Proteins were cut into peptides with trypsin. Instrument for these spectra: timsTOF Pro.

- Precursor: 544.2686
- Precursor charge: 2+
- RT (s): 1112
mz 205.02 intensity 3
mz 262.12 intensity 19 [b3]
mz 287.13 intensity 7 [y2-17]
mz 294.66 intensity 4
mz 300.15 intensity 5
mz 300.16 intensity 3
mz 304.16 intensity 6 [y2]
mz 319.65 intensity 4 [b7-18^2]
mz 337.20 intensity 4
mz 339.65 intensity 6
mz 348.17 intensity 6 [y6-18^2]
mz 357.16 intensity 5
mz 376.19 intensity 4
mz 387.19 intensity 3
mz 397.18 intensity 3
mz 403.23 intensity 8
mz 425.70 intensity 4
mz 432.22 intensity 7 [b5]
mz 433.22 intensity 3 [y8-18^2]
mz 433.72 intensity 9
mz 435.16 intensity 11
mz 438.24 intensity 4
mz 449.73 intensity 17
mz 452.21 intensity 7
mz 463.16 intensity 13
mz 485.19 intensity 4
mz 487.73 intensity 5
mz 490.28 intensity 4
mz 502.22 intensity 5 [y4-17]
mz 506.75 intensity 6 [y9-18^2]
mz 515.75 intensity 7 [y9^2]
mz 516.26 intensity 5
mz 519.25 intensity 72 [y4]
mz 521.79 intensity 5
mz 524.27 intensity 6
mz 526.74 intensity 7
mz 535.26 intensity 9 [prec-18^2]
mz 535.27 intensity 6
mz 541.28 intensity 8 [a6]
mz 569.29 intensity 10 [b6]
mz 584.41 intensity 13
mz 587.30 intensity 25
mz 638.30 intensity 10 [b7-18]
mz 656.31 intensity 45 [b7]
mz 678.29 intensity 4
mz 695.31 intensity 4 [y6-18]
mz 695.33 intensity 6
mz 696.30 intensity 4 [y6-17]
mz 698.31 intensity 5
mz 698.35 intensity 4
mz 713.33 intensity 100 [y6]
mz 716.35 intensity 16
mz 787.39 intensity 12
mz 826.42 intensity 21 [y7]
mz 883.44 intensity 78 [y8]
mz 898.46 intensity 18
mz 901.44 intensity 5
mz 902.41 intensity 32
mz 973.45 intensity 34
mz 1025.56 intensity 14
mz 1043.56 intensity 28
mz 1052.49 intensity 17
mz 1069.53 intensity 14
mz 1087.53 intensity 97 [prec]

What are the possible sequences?
GFGLGHSQER
Match confidence: 99%
Other contenders: none
Probably mixed in: LADAEGHFAR/2 at m/z 543.77, with y5 587.30 | y6 716.35 | y7 787.39 | y8 902.41 | y9 973.45